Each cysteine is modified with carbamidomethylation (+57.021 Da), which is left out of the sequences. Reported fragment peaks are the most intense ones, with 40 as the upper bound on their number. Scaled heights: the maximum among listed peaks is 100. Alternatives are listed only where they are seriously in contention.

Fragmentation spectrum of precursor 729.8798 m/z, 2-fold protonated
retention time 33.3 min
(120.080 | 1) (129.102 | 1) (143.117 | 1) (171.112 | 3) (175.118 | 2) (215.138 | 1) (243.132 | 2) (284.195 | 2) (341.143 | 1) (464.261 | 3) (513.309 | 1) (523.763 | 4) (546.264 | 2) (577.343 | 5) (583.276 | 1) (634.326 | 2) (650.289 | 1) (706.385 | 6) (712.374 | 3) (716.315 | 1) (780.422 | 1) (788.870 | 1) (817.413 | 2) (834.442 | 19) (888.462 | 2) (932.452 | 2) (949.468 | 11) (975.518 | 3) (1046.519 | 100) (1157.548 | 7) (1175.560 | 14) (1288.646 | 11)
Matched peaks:
y1: 175.12
y4: 464.26
y5: 577.34
y6: 706.39
y7: 834.44
y8: 949.47
y9: 1046.52
y9²⁺: 523.76
y10: 1175.56
y11: 1288.65
b2: 171.11
b3: 284.20
y7-NH3: 817.41
y10-H2O: 1157.55
a2: 143.12
internal LE-CO: 215.14
internal LE: 243.13
internal PDQ: 341.14
imm. F: 120.08
Top candidate: AVLEPDQELAFAR
How sure: confident
Alternative assignments: none
Modified residues: none; Theoretical neutral mass: 1457.7514 Da; Precursor mass error: -4.4 ppm; Matched intensity: 90%; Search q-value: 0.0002; Measured neutral mass: 1457.745 Da

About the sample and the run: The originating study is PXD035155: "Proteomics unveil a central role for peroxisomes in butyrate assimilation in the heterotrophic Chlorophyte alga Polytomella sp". Derived from Polytomella sp. SAG 198.80. Sample conditions: strain: SAG 198.80; material: cells; medium: HAP medium with acetate (1 gC/L); time: exponential growth phase. The peptides come from proteins digested with trypsin. Instrument = Q Exactive HF.